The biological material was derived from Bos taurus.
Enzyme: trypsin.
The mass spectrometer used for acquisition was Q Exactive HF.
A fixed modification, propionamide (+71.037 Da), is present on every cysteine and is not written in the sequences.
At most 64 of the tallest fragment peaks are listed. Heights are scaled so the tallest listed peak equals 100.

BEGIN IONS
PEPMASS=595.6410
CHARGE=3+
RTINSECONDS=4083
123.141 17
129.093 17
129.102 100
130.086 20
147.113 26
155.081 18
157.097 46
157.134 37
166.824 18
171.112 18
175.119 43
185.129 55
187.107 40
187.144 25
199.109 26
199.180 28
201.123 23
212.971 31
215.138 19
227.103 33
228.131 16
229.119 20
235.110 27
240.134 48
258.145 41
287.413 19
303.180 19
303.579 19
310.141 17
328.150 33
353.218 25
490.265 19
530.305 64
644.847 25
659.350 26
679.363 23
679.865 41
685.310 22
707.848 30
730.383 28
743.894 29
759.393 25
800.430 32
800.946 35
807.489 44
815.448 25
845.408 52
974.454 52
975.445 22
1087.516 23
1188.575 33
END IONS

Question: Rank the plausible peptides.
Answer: GVTLPETIEDAENLQR
Reliability: 99%

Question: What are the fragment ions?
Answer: y1 175.119 | y2 303.180 | y4 530.305 | y5 659.350 | y6 730.383 | y7 845.408 | y8 974.454 | y10 1188.575 | y12++ 707.848 | b2 157.097 | b3 258.145 | b3-H2O 240.134 | b4-H2O 353.218 | a2 129.102 | PET-H2O internal 310.141 | PET internal 328.150